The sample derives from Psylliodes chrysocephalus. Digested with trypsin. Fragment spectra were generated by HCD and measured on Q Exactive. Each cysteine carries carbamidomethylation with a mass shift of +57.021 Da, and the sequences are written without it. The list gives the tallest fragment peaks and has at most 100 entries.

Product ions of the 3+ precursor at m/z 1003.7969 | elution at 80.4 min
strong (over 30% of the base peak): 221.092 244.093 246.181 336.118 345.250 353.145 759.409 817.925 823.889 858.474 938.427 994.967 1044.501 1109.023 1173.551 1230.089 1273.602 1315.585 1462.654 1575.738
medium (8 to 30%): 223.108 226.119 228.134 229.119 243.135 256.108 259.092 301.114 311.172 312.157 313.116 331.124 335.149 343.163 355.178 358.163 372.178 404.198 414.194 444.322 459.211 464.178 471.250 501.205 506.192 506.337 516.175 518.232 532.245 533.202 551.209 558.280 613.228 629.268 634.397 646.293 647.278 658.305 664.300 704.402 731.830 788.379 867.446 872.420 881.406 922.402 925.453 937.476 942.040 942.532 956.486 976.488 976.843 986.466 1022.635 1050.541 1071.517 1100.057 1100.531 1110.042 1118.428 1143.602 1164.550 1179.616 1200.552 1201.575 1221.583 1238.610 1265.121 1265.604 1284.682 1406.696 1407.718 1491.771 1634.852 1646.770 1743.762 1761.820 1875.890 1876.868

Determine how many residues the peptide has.
26 amino acid residues.

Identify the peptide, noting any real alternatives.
{"GYDQSLEEVLNDAIFDEDHDEMVVVK": "secure"}

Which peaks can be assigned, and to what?
221.092 [b2], 228.134 [int(LN)], 229.119 [int(EV)], 243.135 [int(LE)], 244.093 [int(DQ)], 246.181 [y2], 259.092 [int(EE)], 301.114 [int(NDA)], 313.116 [int(DQS-H2O)], 331.124 [int(DQS)], 336.118 [b3], 343.163 [int(LND)], 345.250 [y3], 358.163 [int(EEV)], 372.178 [int(LEE)], 444.322 [y4], 459.211 [int(SLEE)], 464.178 [b4], 533.202 [b5-H2O], 551.209 [b5], 664.300 [b6], 704.402 [y6], 731.830 [y12^2+], 788.379 [y13^2+], 823.889 [y14^2+], 881.406 [y15^2+], 938.427 [y16^2+], 956.486 [y8], 994.967 [y17^2+], 1044.501 [y18^2+], 1071.517 [y9], 1109.023 [y19^2+], 1164.550 [y20-H2O^2+], 1173.551 [y20^2+], 1200.552 [y10], 1221.583 [y21-NH3^2+], 1230.089 [y21^2+], 1273.602 [y22^2+], 1315.585 [y11], 1462.654 [y12], 1575.738 [y13], 1646.770 [y14]

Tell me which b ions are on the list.
b2, b3, b4, b5 and b6.

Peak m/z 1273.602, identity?
The annotation at m/z 1273.602 is y22^2+, which stands for the last 22 residues (SLEEVLNDAIFDEDHDEMVVVK), charge 2+.